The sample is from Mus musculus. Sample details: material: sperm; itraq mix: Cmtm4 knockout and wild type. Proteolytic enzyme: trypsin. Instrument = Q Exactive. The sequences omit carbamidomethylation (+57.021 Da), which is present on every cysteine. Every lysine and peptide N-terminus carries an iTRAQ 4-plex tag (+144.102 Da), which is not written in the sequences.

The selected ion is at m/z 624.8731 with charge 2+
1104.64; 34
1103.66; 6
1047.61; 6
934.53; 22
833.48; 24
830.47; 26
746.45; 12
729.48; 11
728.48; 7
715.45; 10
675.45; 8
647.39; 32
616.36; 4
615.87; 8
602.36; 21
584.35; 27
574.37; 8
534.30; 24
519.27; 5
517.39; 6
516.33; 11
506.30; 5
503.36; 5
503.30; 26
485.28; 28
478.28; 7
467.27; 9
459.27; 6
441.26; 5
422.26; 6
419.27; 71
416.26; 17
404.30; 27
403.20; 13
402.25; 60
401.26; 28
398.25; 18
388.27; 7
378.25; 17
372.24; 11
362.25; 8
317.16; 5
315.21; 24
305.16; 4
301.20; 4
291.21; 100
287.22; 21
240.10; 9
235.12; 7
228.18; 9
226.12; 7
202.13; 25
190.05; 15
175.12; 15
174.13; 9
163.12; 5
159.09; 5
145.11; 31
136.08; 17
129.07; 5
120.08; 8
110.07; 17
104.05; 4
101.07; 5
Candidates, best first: {"GLTSVIN[+0.9840]QK": "near certain"}
Formula: C49[13C]6H97N13[15N]2O17
Protein: L-lactate dehydrogenase B chain (Ldhb, P16125)
Ion assignments: 291.21 -> y1, 419.27 -> y2, 402.25 -> y2-NH3, 647.39 -> y4, 145.11 -> intact tag, 485.28 -> b4-H2O, 401.26 -> y2-H2O, 584.35 -> b5-H2O, 503.30 -> b4, 830.47 -> b7, 202.13 -> b1, 534.30 -> y3, 833.48 -> y6, 315.21 -> b2, 934.53 -> y7, 287.22 -> a2, 602.36 -> b5, 398.25 -> b3-H2O, 416.26 -> b3, 746.45 -> y5, 715.45 -> b6, 174.13 -> a1, 615.87 -> precursor-H2O++, 574.37 -> a5, 388.27 -> a3, 1047.61 -> y8, 101.07 -> Imm-Q, 616.36 -> precursor-NH3++